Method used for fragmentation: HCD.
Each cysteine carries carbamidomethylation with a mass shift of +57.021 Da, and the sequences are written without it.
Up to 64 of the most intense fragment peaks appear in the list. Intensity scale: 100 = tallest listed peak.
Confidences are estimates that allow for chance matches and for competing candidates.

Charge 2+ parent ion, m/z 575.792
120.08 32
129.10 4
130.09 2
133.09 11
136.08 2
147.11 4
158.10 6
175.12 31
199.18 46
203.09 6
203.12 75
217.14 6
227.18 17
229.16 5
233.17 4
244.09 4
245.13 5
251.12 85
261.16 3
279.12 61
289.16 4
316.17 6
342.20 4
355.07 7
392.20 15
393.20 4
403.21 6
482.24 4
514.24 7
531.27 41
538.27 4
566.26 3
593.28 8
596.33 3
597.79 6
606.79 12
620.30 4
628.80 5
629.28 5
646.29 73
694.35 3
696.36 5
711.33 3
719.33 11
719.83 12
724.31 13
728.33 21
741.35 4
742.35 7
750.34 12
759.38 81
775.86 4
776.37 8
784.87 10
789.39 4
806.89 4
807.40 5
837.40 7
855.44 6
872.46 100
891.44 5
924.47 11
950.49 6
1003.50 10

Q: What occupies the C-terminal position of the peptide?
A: R (arginine).

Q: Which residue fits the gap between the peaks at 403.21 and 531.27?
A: The peaks are 128.06 apart, matching glutamine (Q) with residue mass 128.06.

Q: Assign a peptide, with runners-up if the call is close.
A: FMLLDQNNR 99%

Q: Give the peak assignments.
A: 120.08 imm F, 175.12 y1, 199.18 internal LL-CO, 217.14 internal ML-CO, 227.18 internal LL, 244.09 internal DQ, 245.13 internal ML, 251.12 a2, 279.12 b2, 289.16 y2, 342.20 internal LLD, 392.20 b3, 403.21 y3, 514.24 y4-NH3, 531.27 y4, 646.29 y5, 742.35 y6-NH3, 759.38 y6, 855.44 y7-NH3, 872.46 y7, 1003.50 y8

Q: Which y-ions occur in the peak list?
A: y1, y2, y3, y4, y5, y6, y7 and y8.

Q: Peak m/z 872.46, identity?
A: Ion: y7. m/z: 872.46. Corresponds to the last 7 residues (LLDQNNR), charge 1+.

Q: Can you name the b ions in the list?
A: b2 and b3.

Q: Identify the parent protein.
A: TNF receptor-associated factor 1 (TRAF1, Q13077), residues 347 to 355.